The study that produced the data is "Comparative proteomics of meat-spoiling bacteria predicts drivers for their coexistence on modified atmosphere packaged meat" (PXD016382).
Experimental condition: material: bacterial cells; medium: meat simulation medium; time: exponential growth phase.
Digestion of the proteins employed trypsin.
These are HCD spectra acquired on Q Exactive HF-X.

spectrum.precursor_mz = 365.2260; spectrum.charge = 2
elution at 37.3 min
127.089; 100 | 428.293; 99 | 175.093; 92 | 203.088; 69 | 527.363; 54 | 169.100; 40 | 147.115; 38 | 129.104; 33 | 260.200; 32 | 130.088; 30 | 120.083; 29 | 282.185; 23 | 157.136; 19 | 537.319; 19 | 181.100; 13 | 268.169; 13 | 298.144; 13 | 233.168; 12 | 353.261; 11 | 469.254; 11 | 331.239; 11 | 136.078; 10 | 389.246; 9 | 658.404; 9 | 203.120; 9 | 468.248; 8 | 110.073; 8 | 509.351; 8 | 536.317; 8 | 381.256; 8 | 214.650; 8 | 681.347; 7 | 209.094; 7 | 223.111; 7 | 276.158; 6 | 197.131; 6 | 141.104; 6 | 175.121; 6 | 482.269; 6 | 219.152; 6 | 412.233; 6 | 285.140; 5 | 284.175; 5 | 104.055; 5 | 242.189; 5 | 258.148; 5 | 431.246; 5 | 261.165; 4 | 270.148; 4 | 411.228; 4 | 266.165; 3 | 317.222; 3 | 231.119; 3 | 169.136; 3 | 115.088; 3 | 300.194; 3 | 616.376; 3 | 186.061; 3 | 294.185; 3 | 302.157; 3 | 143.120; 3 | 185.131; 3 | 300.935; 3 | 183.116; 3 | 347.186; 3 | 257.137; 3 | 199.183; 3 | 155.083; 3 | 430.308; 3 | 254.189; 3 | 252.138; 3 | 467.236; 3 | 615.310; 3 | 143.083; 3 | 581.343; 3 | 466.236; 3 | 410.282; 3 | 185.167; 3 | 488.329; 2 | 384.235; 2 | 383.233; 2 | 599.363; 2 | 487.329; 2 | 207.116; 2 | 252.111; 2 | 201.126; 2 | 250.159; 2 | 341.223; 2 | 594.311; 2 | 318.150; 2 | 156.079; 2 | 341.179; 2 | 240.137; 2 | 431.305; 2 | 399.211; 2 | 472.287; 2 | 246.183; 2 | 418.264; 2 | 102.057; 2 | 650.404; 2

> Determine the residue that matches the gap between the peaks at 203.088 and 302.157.
Difference 99.069, in line with valine (V) (residue mass 99.068).

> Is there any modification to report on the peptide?
The answer is no.

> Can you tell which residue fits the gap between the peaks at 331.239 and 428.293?
A gap of 97.054 fits proline (P), residue mass 97.053.

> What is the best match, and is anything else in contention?
AMVPAIK (0.99)

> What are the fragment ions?
imm(M) at 104.06; y(1)-H2O at 129.10; y(1)-NH3 at 130.09; PA-CO internal at 141.10; y(1) at 147.12; AI-CO internal at 157.14; PA internal at 169.10; VP-CO internal at 169.14; a(2) at 175.09; AI internal at 185.13; VP internal at 197.13; b(2) at 203.09; y(4)(2+) at 214.65; MV internal at 231.12; y(2)-H2O at 242.19; y(2) at 260.20; VPA internal at 268.17; PAI internal at 282.19; b(3) at 302.16; y(3) at 331.24; VPAI internal at 381.26; b(4) at 399.21; y(4)-H2O at 410.28; y(4) at 428.29; y(5) at 527.36; y(6) at 658.40

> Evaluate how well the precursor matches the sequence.
Calculated m/z: 365.2200; error: +16.4 ppm.

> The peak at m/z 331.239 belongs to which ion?
The signal at m/z 331.239 corresponds to y(3), namely the last 3 residues (AIK), charge 1+.

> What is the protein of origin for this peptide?
PTS mannose transporter subunit IID (levG, A0A1D2KE59, Brochothrix thermosphacta), residues 44 to 50.

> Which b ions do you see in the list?
b2, b3 and b4.